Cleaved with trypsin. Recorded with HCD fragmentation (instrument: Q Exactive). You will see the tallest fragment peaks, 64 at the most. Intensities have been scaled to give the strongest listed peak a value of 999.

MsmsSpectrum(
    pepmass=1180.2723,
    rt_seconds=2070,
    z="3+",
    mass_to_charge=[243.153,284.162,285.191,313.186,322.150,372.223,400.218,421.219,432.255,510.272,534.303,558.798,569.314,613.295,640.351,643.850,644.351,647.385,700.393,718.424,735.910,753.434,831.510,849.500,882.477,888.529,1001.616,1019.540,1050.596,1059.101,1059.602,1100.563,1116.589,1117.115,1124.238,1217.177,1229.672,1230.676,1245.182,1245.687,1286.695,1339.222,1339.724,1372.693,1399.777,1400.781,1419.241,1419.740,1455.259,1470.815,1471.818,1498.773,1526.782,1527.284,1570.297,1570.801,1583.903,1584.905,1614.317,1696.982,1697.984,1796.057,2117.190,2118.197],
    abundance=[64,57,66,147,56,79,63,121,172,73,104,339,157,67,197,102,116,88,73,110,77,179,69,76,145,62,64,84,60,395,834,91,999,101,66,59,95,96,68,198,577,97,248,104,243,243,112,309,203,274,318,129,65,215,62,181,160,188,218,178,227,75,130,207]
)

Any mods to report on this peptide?
Yes, it has carbamidomethylation on C10.

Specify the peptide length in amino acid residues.
Length: 36 residues.

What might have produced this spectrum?
GIAASSGSAC[+57.0215]TSGSLDPSHVLLAIGLPHEIAHGSLR [0.99]

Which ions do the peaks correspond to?
285.191: a4; 313.186: b4; 322.150: int(PSH); 372.223: a5; 400.218: b5; 421.219: int(PSHV); 432.255: y4; 510.272: y9^2+; 534.303: int(PSHVL); 558.798: y10^2+; 569.314: y5; 613.295: b8-18; 640.351: y6; 643.850: y12^2+; 644.351: y12^2+ isotope; 647.385: int(PSHVLL); 700.393: y13^2+; 735.910: y14^2+; 753.434: y7; 882.477: y8; 1019.540: y9; 1050.596: y20-17^2+; 1059.101: y20^2+; 1059.602: y20^2+ isotope; 1116.589: y10; 1229.672: y11; 1230.676: y11 isotope; 1245.182: y24^2+; 1286.695: y12; 1339.222: y26^2+; 1339.724: y26^2+ isotope; 1399.777: y13; 1400.781: y13 isotope; 1419.241: y27^2+; 1419.740: y27^2+ isotope; 1470.815: y14; 1471.818: y14 isotope; 1526.782: y30^2+; 1527.284: y30^2+ isotope; 1570.297: y31^2+; 1570.801: y31^2+ isotope; 1583.903: y15; 1584.905: y15 isotope; 1696.982: y16; 1697.984: y16 isotope; 1796.057: y17; 2117.190: y20; 2118.197: y20 isotope

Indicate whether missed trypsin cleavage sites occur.
The peptide contains none.

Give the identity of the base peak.
At m/z 1116.589: y10, corresponding to the last 10 residues (PHEIAHGSLR), charge 1+.

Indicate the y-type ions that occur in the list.
y4, y5, y6, y7, y8, y9, y10, y11, y12, y13, y14, y15, y16, y17, y20, y24, y26, y27, y30 and y31.

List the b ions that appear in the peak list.
b4 and b5.